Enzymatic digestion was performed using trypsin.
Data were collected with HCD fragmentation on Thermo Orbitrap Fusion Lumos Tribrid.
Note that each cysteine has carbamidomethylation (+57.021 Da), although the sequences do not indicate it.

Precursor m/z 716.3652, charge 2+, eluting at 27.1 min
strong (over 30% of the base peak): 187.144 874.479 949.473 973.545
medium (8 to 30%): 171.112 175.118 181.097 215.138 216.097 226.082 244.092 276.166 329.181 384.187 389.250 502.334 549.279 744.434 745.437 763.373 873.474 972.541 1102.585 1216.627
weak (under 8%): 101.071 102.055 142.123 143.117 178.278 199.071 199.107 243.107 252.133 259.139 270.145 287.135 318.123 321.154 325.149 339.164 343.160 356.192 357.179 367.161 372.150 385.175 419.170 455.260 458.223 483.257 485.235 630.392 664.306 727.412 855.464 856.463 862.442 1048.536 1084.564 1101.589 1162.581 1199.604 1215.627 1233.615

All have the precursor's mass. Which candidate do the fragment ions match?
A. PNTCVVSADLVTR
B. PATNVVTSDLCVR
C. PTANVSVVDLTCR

Option C: PTANVSVVDLTCR.

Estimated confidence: firm
What each peak is: 175.118 -> y1+, 549.279 -> y4+, 664.306 -> y5+, 763.373 -> y6+, 862.442 -> y7+, 949.473 -> y8+, 1048.536 -> y9+, 1162.581 -> y10+, 1233.615 -> y11+, 199.107 -> b2+, 270.145 -> b3+, 384.187 -> b4+, 483.257 -> b5+, 318.123 -> y2-NH3+, 419.170 -> y3-NH3+, 181.097 -> b2-H2O+, 252.133 -> b3-H2O+, 367.161 -> b4-NH3+, 171.112 -> a2+, 356.192 -> a4+, 455.260 -> a5+, 287.135 -> TAN internal